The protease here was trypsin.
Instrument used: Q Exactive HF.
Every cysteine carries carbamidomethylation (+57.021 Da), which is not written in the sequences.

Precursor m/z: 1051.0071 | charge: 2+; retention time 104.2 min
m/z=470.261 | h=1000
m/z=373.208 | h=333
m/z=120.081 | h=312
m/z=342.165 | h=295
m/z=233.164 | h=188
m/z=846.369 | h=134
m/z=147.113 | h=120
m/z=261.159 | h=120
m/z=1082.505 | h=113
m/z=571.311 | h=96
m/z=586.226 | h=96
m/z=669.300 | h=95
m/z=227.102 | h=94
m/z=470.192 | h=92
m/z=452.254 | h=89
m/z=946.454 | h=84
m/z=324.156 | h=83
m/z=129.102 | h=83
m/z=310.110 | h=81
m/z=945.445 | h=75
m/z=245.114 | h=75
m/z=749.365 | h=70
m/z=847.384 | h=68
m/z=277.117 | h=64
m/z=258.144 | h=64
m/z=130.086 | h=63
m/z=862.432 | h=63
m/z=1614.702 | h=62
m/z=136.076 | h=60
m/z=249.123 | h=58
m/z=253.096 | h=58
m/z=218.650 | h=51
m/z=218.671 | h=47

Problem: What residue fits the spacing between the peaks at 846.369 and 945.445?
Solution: A difference of 99.076 is observed; it matches valine (V), residue mass 99.068.

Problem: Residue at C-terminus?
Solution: Lysine, written K.

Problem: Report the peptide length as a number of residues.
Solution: Length: 18 residues.

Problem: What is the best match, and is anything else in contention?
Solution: FLFEGHDVHIDGYTPPEK
P(correct): 0.99

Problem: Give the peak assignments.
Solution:
470.261  y4
373.208  y3
120.081  Imm-F
233.164  a2
846.369  b7
147.113  y1
261.159  b2
1082.505  b9
571.311  y5
227.102  internal PE
452.254  y4-H2O
946.454  b8 M+1
324.156  internal PPE
129.102  y1-H2O
945.445  b8
277.117  internal FE
258.144  y2-H2O
130.086  y1-NH3
136.076  Imm-Y
249.123  internal FE-CO

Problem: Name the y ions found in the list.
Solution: y1, y3, y4 and y5.

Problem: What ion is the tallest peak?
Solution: m/z 470.261 is labelled y4, which refers to the last 4 residues (PPEK), charge 1+.

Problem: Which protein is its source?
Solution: Probable Fe(2+)-trafficking protein (PMI0325, B4EUQ7, Proteus mirabilis), residues 73 to 90.